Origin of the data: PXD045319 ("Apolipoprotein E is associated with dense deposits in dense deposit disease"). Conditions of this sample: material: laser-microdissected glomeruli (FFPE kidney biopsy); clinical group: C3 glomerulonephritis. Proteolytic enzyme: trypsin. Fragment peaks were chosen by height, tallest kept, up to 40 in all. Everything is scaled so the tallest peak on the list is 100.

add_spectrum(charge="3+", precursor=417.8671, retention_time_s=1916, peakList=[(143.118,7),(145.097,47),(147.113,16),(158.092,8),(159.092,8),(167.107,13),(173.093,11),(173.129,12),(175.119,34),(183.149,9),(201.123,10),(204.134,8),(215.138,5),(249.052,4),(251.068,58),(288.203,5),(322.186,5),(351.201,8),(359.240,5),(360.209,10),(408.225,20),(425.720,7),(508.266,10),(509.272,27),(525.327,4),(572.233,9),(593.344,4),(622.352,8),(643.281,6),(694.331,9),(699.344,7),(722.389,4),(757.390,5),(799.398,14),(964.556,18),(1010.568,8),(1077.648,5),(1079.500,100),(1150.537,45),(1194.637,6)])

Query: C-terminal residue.
Arginine, written R.

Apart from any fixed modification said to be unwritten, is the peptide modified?
No reportable modification.

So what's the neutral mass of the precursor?
Neutral mass: 1250.579 Da; formula: (m/z − 1.00728) × 3.

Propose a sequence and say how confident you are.
1) TAGGDRADFWR: very high, 99%

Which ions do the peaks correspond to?
1079.500 y9, 145.097 a2, 1150.537 y10, 175.119 y1, 173.093 b2, 508.266 y3, 694.331 y5, 158.092 y1-17, 159.092 imm W, 425.720 y6^2

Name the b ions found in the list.
b2.

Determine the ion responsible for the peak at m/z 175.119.
m/z 175.119 is labelled y1, which refers to the last residue (R), charge 1+.

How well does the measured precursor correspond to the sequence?
Against the calculated m/z of 417.8670, the error is +0.2 ppm.